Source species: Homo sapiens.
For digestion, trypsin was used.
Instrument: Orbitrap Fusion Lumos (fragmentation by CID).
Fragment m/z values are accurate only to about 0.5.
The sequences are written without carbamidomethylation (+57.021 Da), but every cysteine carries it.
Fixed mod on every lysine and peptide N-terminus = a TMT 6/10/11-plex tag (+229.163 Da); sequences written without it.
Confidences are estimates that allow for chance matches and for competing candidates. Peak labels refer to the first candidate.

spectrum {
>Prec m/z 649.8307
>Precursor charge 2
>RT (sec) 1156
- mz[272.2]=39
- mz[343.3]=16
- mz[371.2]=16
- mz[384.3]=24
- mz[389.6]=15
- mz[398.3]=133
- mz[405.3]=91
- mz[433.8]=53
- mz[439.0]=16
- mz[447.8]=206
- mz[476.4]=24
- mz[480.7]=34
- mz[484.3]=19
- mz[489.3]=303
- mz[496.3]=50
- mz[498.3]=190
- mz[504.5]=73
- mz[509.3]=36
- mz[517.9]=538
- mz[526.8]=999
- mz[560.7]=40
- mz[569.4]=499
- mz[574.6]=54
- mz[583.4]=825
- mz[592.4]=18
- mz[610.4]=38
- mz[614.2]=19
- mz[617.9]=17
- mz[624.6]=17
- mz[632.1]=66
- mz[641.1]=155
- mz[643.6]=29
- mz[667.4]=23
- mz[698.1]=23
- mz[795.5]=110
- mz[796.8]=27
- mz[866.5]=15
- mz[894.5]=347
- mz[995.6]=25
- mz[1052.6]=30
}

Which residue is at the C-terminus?
That is aspartate (D).

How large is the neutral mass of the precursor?
1297.647 Da, where the mass equals 2 times (m/z − 1.00728).

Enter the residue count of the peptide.
10 residues in total.

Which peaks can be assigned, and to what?
405.3 is y4, 496.3 is b2, 610.4 is b3, 667.4 is b4, 795.5 is b5, 398.3 is b5++, 894.5 is b6, 447.8 is b6++, 995.6 is b7, 498.3 is b7++, 1052.6 is b8, 526.8 is b8++, 583.4 is b9++, 641.1 is p-H2O++

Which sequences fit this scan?
EHNGQVTGID, firm